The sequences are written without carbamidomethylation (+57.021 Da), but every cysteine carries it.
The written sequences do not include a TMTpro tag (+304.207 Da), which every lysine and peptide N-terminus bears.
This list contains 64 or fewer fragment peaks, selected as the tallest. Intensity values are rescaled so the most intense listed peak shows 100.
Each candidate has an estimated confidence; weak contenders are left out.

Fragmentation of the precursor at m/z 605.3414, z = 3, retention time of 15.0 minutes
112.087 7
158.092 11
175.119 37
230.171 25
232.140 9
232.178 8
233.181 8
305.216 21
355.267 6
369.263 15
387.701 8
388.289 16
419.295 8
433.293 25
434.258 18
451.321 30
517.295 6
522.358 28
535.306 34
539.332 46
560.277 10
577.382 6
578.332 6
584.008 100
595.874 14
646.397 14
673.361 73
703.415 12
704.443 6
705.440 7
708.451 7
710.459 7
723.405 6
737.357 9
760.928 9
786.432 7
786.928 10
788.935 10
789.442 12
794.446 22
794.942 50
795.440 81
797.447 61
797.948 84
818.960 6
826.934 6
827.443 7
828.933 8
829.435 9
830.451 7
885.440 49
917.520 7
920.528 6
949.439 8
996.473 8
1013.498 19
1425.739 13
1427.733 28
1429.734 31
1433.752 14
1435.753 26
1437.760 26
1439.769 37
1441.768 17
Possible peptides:
#1 KQPDITNSM(ox)R - very likely, 90%
Mods: oxidation on M9
Calculated monoisotopic mass: 1813.0013 Da
Cleavages seen: 7 of 9
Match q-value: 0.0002
Taxon: Homo sapiens
Precursor neutral mass: 1813.002 Da
Annotation: prec-CH4SO+++ = 584.01; y(6)-CH4SO = 673.36; y(8)-CH4SO = 885.44; b(4)++ = 539.33; y(1) = 175.12; b(2)++ = 433.29; cleaved tag = 305.22; y(9)-CH4SO = 1013.50; b(1)++ = 369.26; b(5)++ = 595.87; b(6)++ = 646.40; b(7)++ = 703.42; y(1)-NH3 = 158.09; y(5)-CH4SO = 560.28; y(6) = 737.36; y(8) = 949.44; Imm-R-NH3 = 112.09

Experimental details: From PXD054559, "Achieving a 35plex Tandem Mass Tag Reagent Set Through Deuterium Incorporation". organism=Homo sapiens. The enzyme used for digestion was trypsin. MS2 fragmentation method: HCD.